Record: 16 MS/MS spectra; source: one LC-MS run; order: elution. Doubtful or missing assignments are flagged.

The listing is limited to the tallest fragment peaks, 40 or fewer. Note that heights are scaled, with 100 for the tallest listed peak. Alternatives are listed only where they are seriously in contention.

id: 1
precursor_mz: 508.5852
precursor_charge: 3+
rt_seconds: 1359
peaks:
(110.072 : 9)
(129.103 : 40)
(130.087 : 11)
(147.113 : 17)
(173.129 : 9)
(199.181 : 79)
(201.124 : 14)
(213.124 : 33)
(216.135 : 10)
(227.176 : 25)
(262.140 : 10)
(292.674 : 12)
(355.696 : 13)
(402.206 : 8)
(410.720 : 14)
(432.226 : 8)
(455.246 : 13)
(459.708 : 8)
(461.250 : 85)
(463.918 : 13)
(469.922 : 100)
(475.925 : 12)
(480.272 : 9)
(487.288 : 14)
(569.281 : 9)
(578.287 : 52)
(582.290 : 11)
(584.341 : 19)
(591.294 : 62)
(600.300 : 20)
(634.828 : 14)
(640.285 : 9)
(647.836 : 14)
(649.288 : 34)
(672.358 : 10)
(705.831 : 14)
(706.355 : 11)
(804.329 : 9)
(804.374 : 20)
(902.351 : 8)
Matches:
- LLSKDDTS(ph)PPKDK 80%
- LLSKDDT(ph)SPPKDK 20%
Localization is not certain.
Observed mass: 1522.734 Da
Annotated peaks, taking the likeliest candidate: 129.10 is y1-H2O; 130.09 is y1-NH3; 147.11 is y1; 199.18 is a2; 227.18 is b2; 262.14 is y2; 292.67 is y5(2+); 475.93 is p-H3PO4(3+); 487.29 is y4; 584.34 is y5; 600.30 is y11-H3PO4(2+); 640.29 is y11-H2O(2+); 649.29 is y11(2+); 672.36 is b6; 705.83 is y12(2+)

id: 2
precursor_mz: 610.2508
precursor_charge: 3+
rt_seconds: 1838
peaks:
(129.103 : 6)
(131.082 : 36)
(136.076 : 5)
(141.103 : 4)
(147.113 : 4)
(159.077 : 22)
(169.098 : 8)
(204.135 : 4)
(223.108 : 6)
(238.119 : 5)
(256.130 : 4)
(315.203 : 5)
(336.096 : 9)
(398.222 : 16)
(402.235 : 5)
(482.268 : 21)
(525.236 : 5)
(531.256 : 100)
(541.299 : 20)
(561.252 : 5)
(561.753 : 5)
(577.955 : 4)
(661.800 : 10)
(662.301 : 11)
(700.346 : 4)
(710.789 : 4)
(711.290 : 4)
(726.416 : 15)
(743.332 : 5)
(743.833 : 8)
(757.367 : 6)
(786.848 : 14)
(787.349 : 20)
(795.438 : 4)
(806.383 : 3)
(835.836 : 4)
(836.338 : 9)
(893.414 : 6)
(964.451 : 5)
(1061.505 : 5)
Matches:
- SASYS(ph)SGHSQGPGPNMGK 40%
- SASYSSGHS(ph)QGPGPNMGK 30%
- SASYSS(ph)GHSQGPGPNMGK 20%
Localization is not certain.
Observed mass: 1827.731 Da
Annotated peaks, taking the likeliest candidate: 129.10 is y1-H2O; 131.08 is a2; 136.08 is imm Y; 147.11 is y1; 159.08 is b2; 204.14 is y2; 661.80 is y14-H3PO4(2+); 662.30 is y14-H3PO4(2+) 13C; 700.35 is y7; 710.79 is y14(2+); 711.29 is y14(2+) 13C; 743.33 is y15-H3PO4(2+); 743.83 is y15-H3PO4(2+) 13C; 757.37 is y8; 786.85 is y16-H3PO4(2+); 787.35 is y16-H3PO4(2+) 13C; 835.84 is y16(2+)

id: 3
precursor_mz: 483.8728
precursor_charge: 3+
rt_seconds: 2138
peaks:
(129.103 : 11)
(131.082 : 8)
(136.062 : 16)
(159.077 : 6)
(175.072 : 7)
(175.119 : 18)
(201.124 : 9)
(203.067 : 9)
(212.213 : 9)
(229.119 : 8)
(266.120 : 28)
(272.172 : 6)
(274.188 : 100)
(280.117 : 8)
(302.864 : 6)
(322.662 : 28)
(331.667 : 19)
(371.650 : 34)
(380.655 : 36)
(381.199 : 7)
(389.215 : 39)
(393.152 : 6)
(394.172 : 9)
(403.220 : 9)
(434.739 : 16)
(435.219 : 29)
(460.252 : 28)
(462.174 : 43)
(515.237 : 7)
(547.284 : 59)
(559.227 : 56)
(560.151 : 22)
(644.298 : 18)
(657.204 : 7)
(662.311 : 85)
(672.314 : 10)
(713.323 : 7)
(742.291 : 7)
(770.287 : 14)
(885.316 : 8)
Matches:
- EGS(ph)HSPLDSADVR 55%
- EGSHS(ph)PLDSADVR 45%
Localization is not certain.
Observed mass: 1448.597 Da
Annotated peaks, taking the likeliest candidate: 159.08 is a2; 175.07 is internal DS-CO; 175.12 is y1; 201.12 is internal LD-CO; 203.07 is internal DS; 229.12 is internal LD; 274.19 is y2; 389.22 is y3; 393.15 is b4-H3PO4; 460.25 is y4; 547.28 is y5; 560.15 is b5-H2O; 644.30 is y6-H2O; 657.20 is b6-H2O; 662.31 is y6; 770.29 is b7-H2O; 885.32 is b8-H2O

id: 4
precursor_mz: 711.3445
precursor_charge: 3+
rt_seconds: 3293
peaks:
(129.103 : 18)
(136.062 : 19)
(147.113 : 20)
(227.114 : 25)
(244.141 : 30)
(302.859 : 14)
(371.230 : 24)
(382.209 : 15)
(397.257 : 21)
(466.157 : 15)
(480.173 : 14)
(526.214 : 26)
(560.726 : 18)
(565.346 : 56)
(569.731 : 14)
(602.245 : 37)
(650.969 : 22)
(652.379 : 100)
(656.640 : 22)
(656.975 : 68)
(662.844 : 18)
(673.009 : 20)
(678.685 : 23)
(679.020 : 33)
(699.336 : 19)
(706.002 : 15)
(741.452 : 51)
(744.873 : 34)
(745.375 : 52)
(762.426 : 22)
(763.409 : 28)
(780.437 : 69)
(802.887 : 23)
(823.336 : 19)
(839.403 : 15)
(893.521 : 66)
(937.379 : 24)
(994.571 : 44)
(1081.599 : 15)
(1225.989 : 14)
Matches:
- SRPSS(ph)DLNNSTLQSPAHLK 60%
- SRPS(ph)SDLNNSTLQSPAHLK 40%
Localization is not certain.
Observed mass: 2131.012 Da
Annotated peaks, taking the likeliest candidate: 129.10 is y1-H2O; 147.11 is y1; 227.11 is b2-NH3; 244.14 is b2; 382.21 is y7-NH3(2+); 397.26 is y3; 526.21 is b9(2+); 560.73 is b10-H2O(2+); 565.35 is y5; 569.73 is b10(2+); 652.38 is y6; 678.69 is p-H3PO4(3+); 679.02 is p-H3PO4(3+) 13C; 762.43 is y7-H2O; 763.41 is y7-NH3; 780.44 is y7; 823.34 is b7; 839.40 is b8-H3PO4; 893.52 is y8; 937.38 is b8; 994.57 is y9; 1081.60 is y10

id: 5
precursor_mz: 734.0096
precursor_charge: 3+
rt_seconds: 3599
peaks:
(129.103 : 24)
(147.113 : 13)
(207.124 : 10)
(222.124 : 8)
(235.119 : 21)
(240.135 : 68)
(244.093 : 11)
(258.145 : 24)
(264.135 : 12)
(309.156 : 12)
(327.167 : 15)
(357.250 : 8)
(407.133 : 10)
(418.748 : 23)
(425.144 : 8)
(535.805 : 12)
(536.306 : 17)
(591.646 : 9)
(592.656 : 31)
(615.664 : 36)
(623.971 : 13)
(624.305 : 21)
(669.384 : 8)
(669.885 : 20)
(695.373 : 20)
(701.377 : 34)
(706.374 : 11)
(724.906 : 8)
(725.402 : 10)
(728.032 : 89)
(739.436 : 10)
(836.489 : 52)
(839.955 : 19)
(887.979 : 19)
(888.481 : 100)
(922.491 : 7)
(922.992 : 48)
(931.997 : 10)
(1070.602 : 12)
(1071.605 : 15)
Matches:
- DQS(ph)PPPSPPPSYHPPPPPTK 40%
- DQSPPPS(ph)PPPSYHPPPPPTK 20%
Localization is not certain.
Observed mass: 2199.007 Da
Annotated peaks, taking the likeliest candidate: 129.10 is y1-H2O; 147.11 is y1; 244.09 is b2; 706.37 is y13(2+)

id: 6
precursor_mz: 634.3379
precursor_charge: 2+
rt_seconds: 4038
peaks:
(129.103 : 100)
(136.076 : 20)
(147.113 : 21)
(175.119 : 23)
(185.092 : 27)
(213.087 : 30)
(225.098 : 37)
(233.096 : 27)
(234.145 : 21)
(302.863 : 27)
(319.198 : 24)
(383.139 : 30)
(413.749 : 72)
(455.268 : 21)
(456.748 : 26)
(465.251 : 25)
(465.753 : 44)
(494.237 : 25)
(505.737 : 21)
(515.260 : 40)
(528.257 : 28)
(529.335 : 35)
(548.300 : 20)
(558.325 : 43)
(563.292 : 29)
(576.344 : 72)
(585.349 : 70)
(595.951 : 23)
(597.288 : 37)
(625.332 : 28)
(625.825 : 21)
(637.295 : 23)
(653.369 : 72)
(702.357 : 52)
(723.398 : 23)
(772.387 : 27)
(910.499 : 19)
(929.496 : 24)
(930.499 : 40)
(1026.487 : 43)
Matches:
- KLSLTS(ph)PLNSK 45%
- KLS(ph)LTSPLNSK 30%
- KLSLT(ph)SPLNSK 15%
Localization is not certain.
Observed mass: 1266.661 Da
Annotated peaks, taking the likeliest candidate: 129.10 is y1-H2O; 147.11 is y1; 234.15 is y2; 558.33 is y5; 585.35 is p-H3PO4(2+); 625.33 is p-H2O(2+); 625.83 is p-NH3(2+); 1026.49 is y9

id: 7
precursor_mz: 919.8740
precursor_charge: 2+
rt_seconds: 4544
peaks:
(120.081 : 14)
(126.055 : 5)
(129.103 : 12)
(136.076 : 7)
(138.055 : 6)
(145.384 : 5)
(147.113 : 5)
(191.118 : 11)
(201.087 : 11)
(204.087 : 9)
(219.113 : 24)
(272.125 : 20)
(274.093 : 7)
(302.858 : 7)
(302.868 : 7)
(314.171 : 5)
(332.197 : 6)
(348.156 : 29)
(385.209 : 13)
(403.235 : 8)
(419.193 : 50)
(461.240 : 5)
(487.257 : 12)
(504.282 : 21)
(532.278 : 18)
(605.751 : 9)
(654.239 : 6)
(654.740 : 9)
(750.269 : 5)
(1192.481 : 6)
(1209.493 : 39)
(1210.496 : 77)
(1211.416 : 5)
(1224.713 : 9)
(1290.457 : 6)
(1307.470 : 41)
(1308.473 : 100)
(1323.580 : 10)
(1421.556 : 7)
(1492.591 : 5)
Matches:
- FAEALPSDEEGES(ph)YSK 50%
- FAEALPSDEEGESYS(ph)K 40%
Localization is not certain.
Observed mass: 1837.733 Da
Annotated peaks, taking the likeliest candidate: 120.08 is imm F; 129.10 is y1-H2O; 136.08 is imm Y; 147.11 is y1; 191.12 is a2; 219.11 is b2; 272.13 is internal AEA; 314.17 is internal EAL; 348.16 is b3; 385.21 is internal AEAL; 419.19 is b4; 504.28 is a5; 532.28 is b5; 654.24 is y11(2+); 654.74 is y11(2+) 13C; 750.27 is y6; 1209.49 is y11-H3PO4; 1307.47 is y11

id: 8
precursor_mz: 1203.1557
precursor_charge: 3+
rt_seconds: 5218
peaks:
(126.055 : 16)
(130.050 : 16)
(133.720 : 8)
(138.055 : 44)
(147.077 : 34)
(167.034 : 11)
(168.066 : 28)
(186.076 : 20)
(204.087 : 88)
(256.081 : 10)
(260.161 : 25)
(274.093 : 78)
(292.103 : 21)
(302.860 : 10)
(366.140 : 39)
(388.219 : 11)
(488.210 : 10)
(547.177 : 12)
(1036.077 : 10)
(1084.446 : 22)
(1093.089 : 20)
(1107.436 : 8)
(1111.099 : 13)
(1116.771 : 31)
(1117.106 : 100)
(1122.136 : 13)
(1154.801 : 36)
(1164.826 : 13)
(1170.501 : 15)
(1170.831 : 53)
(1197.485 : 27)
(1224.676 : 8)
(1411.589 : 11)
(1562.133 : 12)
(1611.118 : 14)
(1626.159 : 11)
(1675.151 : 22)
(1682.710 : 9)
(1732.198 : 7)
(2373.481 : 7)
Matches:
- TRDDGDEEGLLTHSEEELEHS(ph)QDTDADDGALQ 20%
- TRDDGDEEGLLTHS(ph)EEELEHSQDTDADDGALQ 15%
- TRDDGDEEGLLT(ph)HSEEELEHSQDTDADDGALQ 10%
- TRDDGDEEGLLTHSEEELEHSQDT(ph)DADDGALQ 10%
Localization is not certain.
Observed mass: 3606.445 Da
Annotated peaks, taking the likeliest candidate: 130.05 is y1-NH3; 147.08 is y1; 260.16 is y2; 388.22 is y4; 488.21 is b4; 1170.50 is p-H3PO4(3+); 1170.83 is p-H3PO4(3+) 13C; 1197.49 is p-NH3(3+)

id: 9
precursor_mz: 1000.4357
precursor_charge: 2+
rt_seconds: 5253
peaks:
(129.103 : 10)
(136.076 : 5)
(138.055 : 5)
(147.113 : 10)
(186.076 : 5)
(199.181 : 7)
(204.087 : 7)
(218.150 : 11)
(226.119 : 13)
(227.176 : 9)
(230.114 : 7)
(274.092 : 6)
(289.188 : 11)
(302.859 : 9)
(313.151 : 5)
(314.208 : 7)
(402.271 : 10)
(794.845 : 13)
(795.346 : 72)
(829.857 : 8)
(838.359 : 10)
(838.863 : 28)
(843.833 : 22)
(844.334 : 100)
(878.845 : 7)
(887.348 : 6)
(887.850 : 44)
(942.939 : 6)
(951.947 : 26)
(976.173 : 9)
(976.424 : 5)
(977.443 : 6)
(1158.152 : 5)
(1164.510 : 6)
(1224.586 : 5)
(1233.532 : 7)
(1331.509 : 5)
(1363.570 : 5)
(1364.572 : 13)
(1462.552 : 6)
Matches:
- LLSPQMS(ph)GEEEDSDLAAK 80%
- LLSPQMSGEEEDS(ph)DLAAK 10%
Localization is not certain.
Observed mass: 1998.857 Da
Annotated peaks, taking the likeliest candidate: 129.10 is y1-H2O; 147.11 is y1; 199.18 is a2; 218.15 is y2; 227.18 is b2; 289.19 is y3; 313.15 is internal SPQ; 314.21 is b3; 402.27 is y4; 794.85 is y15-H3PO4(2+); 838.36 is y16-H3PO4(2+); 843.83 is y15(2+); 887.35 is y16(2+); 977.44 is y9; 1363.57 is y13-H3PO4

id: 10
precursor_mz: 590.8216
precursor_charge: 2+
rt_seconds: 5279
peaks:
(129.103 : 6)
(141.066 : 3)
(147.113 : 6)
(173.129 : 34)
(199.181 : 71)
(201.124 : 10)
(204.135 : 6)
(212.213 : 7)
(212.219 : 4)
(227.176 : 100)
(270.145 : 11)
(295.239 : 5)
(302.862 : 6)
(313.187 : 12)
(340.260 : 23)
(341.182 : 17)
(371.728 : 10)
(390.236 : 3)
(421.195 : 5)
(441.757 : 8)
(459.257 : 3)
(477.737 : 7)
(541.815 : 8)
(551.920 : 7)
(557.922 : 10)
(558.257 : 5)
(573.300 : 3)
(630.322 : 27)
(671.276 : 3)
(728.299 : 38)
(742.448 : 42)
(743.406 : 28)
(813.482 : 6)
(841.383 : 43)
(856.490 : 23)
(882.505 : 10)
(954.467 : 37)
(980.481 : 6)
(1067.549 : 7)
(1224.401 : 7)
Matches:
- ILIIGNS(ph)SVGK 45%
- LLIIGNS(ph)SVGK 25%
- LLLIGNS(ph)SVGK 25%
Mass alone cannot separate the I and L versions.
Observed mass: 1179.629 Da
Annotated peaks, taking the likeliest candidate: 129.10 is y1-H2O; 147.11 is y1; 199.18 is a2; 204.14 is y2; 227.18 is b2; 340.26 is b3; 390.24 is y4; 421.20 is y8(2+); 459.26 is y5-H3PO4; 477.74 is y9(2+); 573.30 is y6-H3PO4; 630.32 is y7-H3PO4; 671.28 is y6; 728.30 is y7; 743.41 is y8-H3PO4; 841.38 is y8; 856.49 is y9-H3PO4; 954.47 is y9; 1067.55 is y10

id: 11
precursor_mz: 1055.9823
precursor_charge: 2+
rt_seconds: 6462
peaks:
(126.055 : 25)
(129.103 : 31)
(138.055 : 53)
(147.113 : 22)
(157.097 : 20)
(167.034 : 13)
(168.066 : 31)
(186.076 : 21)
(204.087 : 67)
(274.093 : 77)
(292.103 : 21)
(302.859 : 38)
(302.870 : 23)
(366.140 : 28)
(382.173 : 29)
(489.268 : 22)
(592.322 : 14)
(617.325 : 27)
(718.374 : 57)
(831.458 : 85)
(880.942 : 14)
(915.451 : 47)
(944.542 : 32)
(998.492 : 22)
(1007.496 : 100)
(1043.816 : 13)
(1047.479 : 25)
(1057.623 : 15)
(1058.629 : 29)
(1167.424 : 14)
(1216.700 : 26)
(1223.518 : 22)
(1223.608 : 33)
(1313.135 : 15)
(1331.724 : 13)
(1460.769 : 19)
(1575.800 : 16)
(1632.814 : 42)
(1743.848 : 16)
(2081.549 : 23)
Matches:
- S(ph)PSQGDEDSALILTQDNLK 55%
- SPSQGDEDS(ph)ALILTQDNLK 25%
- SPS(ph)QGDEDSALILTQDNLK 5%
Localization is not certain.
Observed mass: 2109.950 Da
Annotated peaks, taking the likeliest candidate: 129.10 is y1-H2O; 147.11 is y1; 382.17 is b4-H3PO4; 489.27 is y4; 617.33 is y5; 718.37 is y6; 831.46 is y7; 915.45 is y17-NH3(2+); 944.54 is y8; 1057.62 is y9; 1167.42 is b11

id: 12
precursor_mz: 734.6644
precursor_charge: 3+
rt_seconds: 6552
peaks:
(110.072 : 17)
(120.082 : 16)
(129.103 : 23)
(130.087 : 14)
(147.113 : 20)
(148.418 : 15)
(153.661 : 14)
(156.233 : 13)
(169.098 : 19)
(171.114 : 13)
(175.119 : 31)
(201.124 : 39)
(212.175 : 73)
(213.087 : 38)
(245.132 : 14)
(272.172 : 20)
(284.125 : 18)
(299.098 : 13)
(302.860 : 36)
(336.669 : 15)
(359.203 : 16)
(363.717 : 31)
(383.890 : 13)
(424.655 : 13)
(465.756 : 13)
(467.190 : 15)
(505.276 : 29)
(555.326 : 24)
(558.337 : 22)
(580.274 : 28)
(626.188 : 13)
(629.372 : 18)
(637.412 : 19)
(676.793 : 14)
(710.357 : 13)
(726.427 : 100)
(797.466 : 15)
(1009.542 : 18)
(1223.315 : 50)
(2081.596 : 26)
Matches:
- NS(ph)DPALGLDDDPDAPAAQLAR 90%
Bonds covered: 6 of 20; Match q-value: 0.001; Observed mass: 2200.971 Da
Annotated peaks: 175.12 is y1; 284.13 is internal DPA; 299.10 is b3-H3PO4; 363.72 is y7(2+); 467.19 is b5-H3PO4; 505.28 is y10(2+); 558.34 is y5; 580.27 is b6-H3PO4; 629.37 is y6; 726.43 is y7; 797.47 is y8; 1009.54 is y10

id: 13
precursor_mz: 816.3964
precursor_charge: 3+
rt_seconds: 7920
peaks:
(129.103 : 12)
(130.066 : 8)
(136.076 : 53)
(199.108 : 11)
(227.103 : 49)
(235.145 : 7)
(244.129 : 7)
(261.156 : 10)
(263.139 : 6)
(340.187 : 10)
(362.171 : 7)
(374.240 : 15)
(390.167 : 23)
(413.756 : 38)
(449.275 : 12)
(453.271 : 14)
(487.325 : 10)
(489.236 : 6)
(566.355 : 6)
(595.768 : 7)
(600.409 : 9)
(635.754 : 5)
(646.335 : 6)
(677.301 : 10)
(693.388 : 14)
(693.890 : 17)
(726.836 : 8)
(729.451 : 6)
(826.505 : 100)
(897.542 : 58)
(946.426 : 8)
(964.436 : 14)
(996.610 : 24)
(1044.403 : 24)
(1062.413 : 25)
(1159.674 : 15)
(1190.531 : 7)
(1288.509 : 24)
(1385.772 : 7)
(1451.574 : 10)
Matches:
- KT(ph)WTFC(cam)GTPEYVAPEIILNK 50%
- KTWT(ph)FC(cam)GTPEYVAPEIILNK 45%
Localization is not certain.
Observed mass: 2446.167 Da
Annotated peaks, taking the likeliest candidate: 129.10 is y1-H2O; 136.08 is imm Y; 199.11 is internal TP; 227.10 is internal PE; 235.15 is internal YV-CO; 244.13 is y2-NH3; 261.16 is y2; 263.14 is internal YV; 340.19 is internal PEI; 374.24 is y3; 390.17 is internal PEY; 413.76 is y7(2+); 449.28 is y8(2+); 453.27 is internal PEII; 487.33 is y4; 489.24 is internal PEYV; 566.36 is internal PEIIL; 595.77 is b10-H3PO4(2+); 600.41 is y5; 635.75 is b10-H2O(2+); 646.34 is b5-H3PO4; 677.30 is b11-H3PO4(2+); 693.39 is y12(2+); 693.89 is y12(2+) 13C; 726.84 is b12-H3PO4(2+); 729.45 is y6; 826.51 is y7; 897.54 is y8; 964.44 is b8-H3PO4; 996.61 is y9; 1044.40 is b8-H2O; 1062.41 is b8; 1159.67 is y10; 1190.53 is b10-H3PO4; 1288.51 is b10; 1385.77 is y12; 1451.57 is b11

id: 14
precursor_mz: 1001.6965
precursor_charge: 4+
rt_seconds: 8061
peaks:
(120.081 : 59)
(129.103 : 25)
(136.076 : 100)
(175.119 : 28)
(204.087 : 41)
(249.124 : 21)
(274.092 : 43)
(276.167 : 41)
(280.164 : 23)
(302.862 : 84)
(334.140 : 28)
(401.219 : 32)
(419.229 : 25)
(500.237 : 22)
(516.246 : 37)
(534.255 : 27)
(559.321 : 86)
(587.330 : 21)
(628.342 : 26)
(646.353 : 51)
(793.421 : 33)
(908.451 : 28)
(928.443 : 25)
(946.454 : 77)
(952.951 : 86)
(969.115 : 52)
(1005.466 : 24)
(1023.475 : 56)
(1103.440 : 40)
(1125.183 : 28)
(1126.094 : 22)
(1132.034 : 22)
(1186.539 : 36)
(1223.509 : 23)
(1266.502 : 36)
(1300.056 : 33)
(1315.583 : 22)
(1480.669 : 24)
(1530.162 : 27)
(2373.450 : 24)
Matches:
- EFGISPSDIPFSQGSGSRPDLS(ph)PSYEYDDFSPSVTR 50%
- EFGISPSDIPFSQGS(ph)GSRPDLSPSYEYDDFSPSVTR 15%
- EFGISPSDIPFSQGSGS(ph)RPDLSPSYEYDDFSPSVTR 15%
- EFGISPSDIPFSQGSGSRPDLSPS(ph)YEYDDFSPSVTR 10%
Localization is not certain.
Observed mass: 4002.757 Da
Annotated peaks, taking the likeliest candidate: 120.08 is imm F; 136.08 is imm Y; 175.12 is y1; 249.12 is a2; 276.17 is y2; 280.16 is y5(2+); 334.14 is b3; 516.25 is b5-H2O; 534.26 is b5; 559.32 is y5; 628.34 is y6-H2O; 646.35 is y6; 793.42 is y7; 908.45 is y8; 928.44 is b9-H2O; 946.45 is b9; 1005.47 is y9-H2O; 1023.48 is y9; 1186.54 is y10; 1300.06 is y23(2+); 1315.58 is y11; 1480.67 is y27-H3PO4(2+)

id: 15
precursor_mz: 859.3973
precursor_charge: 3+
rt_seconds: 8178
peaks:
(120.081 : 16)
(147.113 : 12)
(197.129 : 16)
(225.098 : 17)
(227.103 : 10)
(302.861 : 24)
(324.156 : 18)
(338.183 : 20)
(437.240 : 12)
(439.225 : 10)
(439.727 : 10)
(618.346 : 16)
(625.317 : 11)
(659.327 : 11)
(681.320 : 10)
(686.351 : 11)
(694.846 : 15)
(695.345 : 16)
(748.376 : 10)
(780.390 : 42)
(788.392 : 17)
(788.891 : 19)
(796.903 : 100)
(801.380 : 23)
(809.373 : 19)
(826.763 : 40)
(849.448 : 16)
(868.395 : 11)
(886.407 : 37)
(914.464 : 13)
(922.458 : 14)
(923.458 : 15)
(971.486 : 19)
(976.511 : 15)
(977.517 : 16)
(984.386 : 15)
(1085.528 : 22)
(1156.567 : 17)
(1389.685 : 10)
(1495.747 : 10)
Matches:
- TSQGS(ph)PAFQPPEIANGLDTFSGFK 55%
- T(ph)SQGSPAFQPPEIANGLDTFSGFK 20%
- TS(ph)QGSPAFQPPEIANGLDTFSGFK 15%
Localization is not certain.
Observed mass: 2575.170 Da
Annotated peaks, taking the likeliest candidate: 120.08 is imm F; 147.11 is y1; 227.10 is internal PE; 324.16 is internal PPE; 437.24 is internal PPEI; 686.35 is y6; 748.38 is y14(2+); 788.39 is y15-NH3(2+); 788.89 is y15-NH3(2+) 13C; 796.90 is y15(2+); 801.38 is y7; 886.41 is b9-H3PO4; 914.46 is y8; 971.49 is y9; 984.39 is b9; 1085.53 is y10; 1156.57 is y11; 1495.75 is y14

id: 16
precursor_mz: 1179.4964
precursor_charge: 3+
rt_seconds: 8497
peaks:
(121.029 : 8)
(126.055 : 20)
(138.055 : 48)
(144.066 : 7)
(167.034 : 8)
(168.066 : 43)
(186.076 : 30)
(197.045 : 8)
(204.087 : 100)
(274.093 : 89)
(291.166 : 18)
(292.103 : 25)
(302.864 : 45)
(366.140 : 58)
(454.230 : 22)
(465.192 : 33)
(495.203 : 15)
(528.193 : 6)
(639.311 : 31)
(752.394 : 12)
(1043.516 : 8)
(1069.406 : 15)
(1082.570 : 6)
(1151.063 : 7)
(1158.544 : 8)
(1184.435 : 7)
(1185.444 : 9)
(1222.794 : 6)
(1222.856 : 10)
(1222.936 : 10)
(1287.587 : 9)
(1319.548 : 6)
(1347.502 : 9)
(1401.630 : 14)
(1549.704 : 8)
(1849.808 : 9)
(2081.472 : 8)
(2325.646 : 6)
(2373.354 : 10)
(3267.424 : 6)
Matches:
- KEDSDDS(ph)LVDYGEGVNGQFNEDGSFIGQYSGK 50%
- KEDS(ph)DDSLVDYGEGVNGQFNEDGSFIGQYSGK 40%
Localization is not certain.
Observed mass: 3535.467 Da
Annotated peaks, taking the likeliest candidate: 291.17 is y3; 454.23 is y4; 639.31 is y6; 752.39 is y7; 1043.52 is y10; 1069.41 is b9; 1158.54 is y11; 1184.44 is b10; 1185.44 is b10 13C; 1287.59 is y12; 1347.50 is b11; 1401.63 is y13

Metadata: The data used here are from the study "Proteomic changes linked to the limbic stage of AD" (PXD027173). The sample material stems from Homo sapiens. Conditions of this sample: material: brain tissue, entorhinal cortex; clinical group: Alzheimer's disease (Braak stage III-IV); extract: Fe(III)-IMAC phosphopeptide enrichment. Proteolysis: trypsin. The fragmentation method was HCD, and the measurements were made on Q Exactive HF.